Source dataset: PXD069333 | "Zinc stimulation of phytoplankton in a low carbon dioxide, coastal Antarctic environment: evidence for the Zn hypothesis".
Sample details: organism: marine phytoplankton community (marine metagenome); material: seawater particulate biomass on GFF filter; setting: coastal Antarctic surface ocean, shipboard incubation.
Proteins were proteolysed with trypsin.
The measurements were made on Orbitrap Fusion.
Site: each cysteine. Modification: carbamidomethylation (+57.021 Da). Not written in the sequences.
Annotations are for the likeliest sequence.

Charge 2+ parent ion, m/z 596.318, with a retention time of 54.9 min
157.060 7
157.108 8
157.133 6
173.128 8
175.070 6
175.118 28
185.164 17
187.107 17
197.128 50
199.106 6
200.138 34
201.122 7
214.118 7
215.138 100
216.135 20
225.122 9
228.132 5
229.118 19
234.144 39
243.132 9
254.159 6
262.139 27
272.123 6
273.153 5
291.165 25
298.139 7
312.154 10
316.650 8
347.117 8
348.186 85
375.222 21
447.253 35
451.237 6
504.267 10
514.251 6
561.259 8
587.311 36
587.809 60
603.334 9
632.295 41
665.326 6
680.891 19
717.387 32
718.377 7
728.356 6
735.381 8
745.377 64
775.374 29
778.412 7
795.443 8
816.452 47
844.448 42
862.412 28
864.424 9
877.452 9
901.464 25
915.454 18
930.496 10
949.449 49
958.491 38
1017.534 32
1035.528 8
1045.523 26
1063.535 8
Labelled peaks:
int VGG	214.118
y2-H2O	216.135
y2	234.144
b2	254.159
y3-H2O	273.153
y3	291.165
b5²⁺	316.650
y4	348.186
y5	447.253
b8²⁺	451.237
b4	561.259
prec-H2O²⁺	587.311
prec-NH3²⁺	587.809
b5	632.295
a6	717.387
b6-NH3	728.356
b6	745.377
a7	816.452
b7	844.448
b8	901.464
a9	930.496
b9	958.491
y10	1035.528
b10	1045.523
First choice: RPFCAIVGGSK
Conf.: 99%
Mods: only the fixed ones
Share of listed intensity explained: 50%
Bond coverage: 9 of 10
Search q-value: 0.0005